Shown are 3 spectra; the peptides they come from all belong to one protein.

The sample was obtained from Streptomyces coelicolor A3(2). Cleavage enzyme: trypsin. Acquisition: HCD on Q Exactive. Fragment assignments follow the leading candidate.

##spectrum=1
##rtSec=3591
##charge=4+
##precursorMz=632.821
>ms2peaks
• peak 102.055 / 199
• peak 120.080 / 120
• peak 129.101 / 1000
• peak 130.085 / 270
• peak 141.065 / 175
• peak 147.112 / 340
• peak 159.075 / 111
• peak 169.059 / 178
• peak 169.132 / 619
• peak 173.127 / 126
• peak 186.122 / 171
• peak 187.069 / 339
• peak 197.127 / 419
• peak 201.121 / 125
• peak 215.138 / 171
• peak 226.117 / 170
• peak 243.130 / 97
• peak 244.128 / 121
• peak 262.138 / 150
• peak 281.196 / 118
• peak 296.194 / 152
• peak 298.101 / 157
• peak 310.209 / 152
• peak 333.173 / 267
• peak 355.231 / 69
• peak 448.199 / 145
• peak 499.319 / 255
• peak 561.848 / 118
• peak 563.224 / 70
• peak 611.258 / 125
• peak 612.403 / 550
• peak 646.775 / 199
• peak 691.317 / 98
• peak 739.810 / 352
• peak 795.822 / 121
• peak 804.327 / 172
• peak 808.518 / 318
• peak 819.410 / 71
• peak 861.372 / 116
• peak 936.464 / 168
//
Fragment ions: Imm-E (102.055); y1-H2O (129.101); y1-NH3 (130.085); y1 (147.112); int(EG-CO) (159.075); int(EG-H2O) (169.059); int(PV-CO) (169.132); int(LS-CO) (173.127); b2 (186.122); int(EG) (187.069); int(PV) (197.127); int(LS) (201.121); int(IE-CO) (215.138); int(IE) (243.130); y2-H2O (244.128); y2 (262.138); b3-H2O (281.196); int(IPV) (310.209); y3 (333.173); b7²⁺ (355.231); y4 (448.199); b5 (499.319); y5 (563.224); y11²⁺ (611.258); b6 (612.403); y12²⁺ (646.775); y6 (691.317); y14²⁺ (739.810); y15-NH3²⁺ (795.822); y15²⁺ (804.327); b8 (808.518); y7 (819.410)
Candidates:
1. GKLSLIPVIEGEAGDDDKKDDADK, 0.99

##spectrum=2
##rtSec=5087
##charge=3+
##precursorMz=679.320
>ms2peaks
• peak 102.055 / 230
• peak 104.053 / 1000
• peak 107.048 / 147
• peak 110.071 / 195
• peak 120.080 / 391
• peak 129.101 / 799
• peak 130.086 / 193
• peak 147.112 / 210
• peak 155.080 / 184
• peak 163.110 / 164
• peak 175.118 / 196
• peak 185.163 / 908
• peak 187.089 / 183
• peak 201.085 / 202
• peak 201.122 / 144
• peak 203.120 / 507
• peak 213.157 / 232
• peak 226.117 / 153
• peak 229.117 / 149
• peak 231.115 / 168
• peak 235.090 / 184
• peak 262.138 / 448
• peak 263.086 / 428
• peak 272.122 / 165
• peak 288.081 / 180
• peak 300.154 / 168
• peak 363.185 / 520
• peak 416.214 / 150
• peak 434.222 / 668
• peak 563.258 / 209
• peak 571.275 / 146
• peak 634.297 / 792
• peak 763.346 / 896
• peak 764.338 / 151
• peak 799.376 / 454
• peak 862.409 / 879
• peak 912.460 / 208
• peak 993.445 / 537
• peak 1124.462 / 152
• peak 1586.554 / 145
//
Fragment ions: Imm-E (102.055); Imm-M (104.053); y1-H2O (129.101); y1-NH3 (130.086); y1 (147.112); a2 (185.163); int(EA) (201.085); int(VE-CO) (201.122); int(MV-CO) (203.120); b2 (213.157); int(VE) (229.117); int(MV) (231.115); int(MM-CO) (235.090); y2 (262.138); int(MM) (263.086); int(GDV) (272.122); int(DGD) (288.081); int(VEA) (300.154); y3 (363.185); y4-H2O (416.214); y4 (434.222); y5 (563.258); y6 (634.297); y7 (763.346); b8 (799.376); y8 (862.409); b9 (912.460); y9 (993.445)
Candidates:
1. VLEDGDVAIMMVEAEATDK, 0.99

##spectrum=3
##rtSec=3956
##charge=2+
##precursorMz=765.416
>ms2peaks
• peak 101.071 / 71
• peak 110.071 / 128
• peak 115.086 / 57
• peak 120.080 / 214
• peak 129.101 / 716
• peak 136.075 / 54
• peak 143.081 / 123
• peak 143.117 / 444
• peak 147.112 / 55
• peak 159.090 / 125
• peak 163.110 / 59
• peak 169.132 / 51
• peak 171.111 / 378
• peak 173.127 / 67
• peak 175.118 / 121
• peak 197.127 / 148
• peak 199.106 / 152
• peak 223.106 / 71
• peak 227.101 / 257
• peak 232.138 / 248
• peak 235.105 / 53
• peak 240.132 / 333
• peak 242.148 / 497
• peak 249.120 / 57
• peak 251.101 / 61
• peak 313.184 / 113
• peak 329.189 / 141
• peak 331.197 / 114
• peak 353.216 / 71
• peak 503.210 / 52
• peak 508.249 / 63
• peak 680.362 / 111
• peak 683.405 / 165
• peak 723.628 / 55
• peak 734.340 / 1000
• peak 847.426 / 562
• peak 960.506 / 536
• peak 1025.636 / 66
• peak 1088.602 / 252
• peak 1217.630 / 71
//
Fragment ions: int(AA-CO) (115.086); Imm-F (120.080); int(AA) (143.081); a2 (143.117); b2 (171.111); y1 (175.118); int(PE-CO) (199.106); int(PE) (227.101); y2 (232.138); b3 (242.148); b4 (313.184); int(PEFE) (503.210); y4 (508.249); y12²⁺ (680.362); b7 (683.405); y6 (734.340); y7 (847.426); y8 (960.506); y9 (1088.602)
Candidates:
1. GLAAEKLLPEFEGR, 0.99

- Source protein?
  Polyribonucleotide nucleotidyltransferase (pnp, Q8CJQ6).

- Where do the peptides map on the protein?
  VLEDGDVAIMMVEAEATDK (190-208), GLAAEKLLPEFEGR (300-313), GKLSLIPVIEGEAGDDDKKDDADK (716-739).

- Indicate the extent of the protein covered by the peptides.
  covered=57; length=739 residues; coverage=8%